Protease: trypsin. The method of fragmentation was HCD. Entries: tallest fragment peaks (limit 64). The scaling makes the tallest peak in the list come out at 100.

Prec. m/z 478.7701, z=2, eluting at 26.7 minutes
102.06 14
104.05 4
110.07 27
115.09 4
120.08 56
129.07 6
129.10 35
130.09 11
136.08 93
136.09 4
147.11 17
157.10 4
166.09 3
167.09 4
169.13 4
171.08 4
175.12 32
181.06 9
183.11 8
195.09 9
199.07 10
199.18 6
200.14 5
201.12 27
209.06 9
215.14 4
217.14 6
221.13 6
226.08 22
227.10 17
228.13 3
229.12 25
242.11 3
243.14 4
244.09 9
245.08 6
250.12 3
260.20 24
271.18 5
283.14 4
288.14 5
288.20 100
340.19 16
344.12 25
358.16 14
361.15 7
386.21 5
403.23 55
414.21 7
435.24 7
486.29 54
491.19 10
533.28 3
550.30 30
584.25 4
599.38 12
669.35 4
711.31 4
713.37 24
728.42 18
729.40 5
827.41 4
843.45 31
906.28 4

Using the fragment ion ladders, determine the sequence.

Charge 2+ and m/z 478.7701 put the neutral mass of the precursor at 955.526 Da.

y series | from C-terminus | start H2O + H+ (19.018):
y1 147.11: +128.09 = K
y2 260.20: +113.09 = L/I
y4 486.29: +226.09 = a gap that could be E + P
y5 599.38: +113.09 = L/I
y6 728.42: +129.04 = E
y7 843.45: +115.03 = D
From the last y ion to the whole peptide (MH+): 113.08 = L/I

b ladder, read from the N-terminal end, beginning with a proton (1.007):
b2 229.12: +228.11 = a gap that could be D + L/I, or E + V, or M + P
b3 358.16: +129.04 = E

That gives LDEL<gap 226.09>LK; these steps do not settle the rest. L stands for leucine or isoleucine, which have the same mass.

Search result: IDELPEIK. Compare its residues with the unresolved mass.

Gap 226.09 -> PE (226.095)
The peptide's calculated mass is 955.523 Da.

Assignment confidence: 0.99
Annotation: E immonium 102.06, y1-H2O+ 129.10, y1-NH3+ 130.09, y1+ 147.11, a2+ 201.12, b2+ 229.12, y2+ 260.20, int(ELP) 340.19, b3+ 358.16, y4+ 486.29, y5+ 599.38, y6+ 728.42, y7+ 843.45
Probable second peptide in the scan: ENYFDIR, charge 2, m/z 478.73; its peaks: y1+ 175.12, b2+ 244.09, y2+ 288.20, y3+ 403.23, y4+ 550.30, y5+ 713.37, y6+ 827.41